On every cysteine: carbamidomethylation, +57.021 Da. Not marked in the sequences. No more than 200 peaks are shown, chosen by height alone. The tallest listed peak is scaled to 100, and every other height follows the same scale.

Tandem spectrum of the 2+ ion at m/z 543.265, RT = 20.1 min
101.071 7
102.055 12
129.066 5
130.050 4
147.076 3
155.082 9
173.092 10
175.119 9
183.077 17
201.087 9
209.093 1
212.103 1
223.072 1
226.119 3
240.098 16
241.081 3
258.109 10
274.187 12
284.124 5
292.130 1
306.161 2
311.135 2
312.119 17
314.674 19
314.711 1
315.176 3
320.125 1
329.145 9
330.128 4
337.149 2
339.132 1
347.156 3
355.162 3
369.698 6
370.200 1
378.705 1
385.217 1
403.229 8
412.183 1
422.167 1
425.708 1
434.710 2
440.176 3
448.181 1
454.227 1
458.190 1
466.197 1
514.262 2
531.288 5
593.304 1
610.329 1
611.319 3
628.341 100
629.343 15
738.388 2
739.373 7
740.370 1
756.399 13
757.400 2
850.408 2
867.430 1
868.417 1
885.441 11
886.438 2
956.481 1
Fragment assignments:
m/z 175.12: y1 +R
m/z 274.19: y2 +V
m/z 403.23: y3 +E
m/z 531.29: y4 +Q
m/z 628.34: y5 +P
m/z 314.67: y5^2
m/z 756.40: y6 +Q
m/z 378.71: y6^2
m/z 885.44: y7 +E
m/z 956.48: y8 +A
m/z 201.09: b2 +EA
m/z 330.13: b3 +E
m/z 458.19: b4 +Q
m/z 385.22: y3-18
m/z 514.26: y4-17
m/z 610.33: y5-18
m/z 611.32: y5-17
m/z 306.16: y5-17^2
m/z 738.39: y6-18
m/z 739.37: y6-17
m/z 369.70: y6-18^2
m/z 867.43: y7-18
m/z 868.42: y7-17
m/z 434.71: y7-17^2
m/z 183.08: b2-18
m/z 312.12: b3-18
m/z 440.18: b4-18
m/z 102.06: a1
m/z 173.09: a2
m/z 226.12: int. QP
m/z 240.10: int. EQ-18
m/z 258.11: int. EQ
m/z 311.14: int. AEQ-18
m/z 329.15: int. AEQ
m/z 337.15: int. EQP-18
m/z 355.16: int. EQP
m/z 454.23: int. PQEV
m/z 101.07: imm. Q
m/z 315.18: y5^2 iso1
m/z 370.20: y6-18^2 iso1
m/z 629.34: y5 iso1
m/z 740.37: y6-17 iso1
m/z 757.40: y6 iso1
m/z 886.44: y7 iso1
Leading candidate: EAEQPQEVR 99%
Modifications: none; Calculated mass: 1084.5149 Da; Matched intensity: 89%; Cleavages seen: 8 of 8; Taxon: Toxoplasma gondii; Precursor neutral mass: 1084.515 Da

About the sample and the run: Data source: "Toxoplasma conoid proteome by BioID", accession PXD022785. Sample species: Toxoplasma gondii RH. Experimental condition: strain: RH Δku80 TATi; material: tachyzoites; treatment: biotin; dose: 150 µM; time: 24 h; medium: ED1 medium in human foreskin fibroblasts; extract: streptavidin pulldown. Proteolysis: trypsin. MS used: Q Exactive.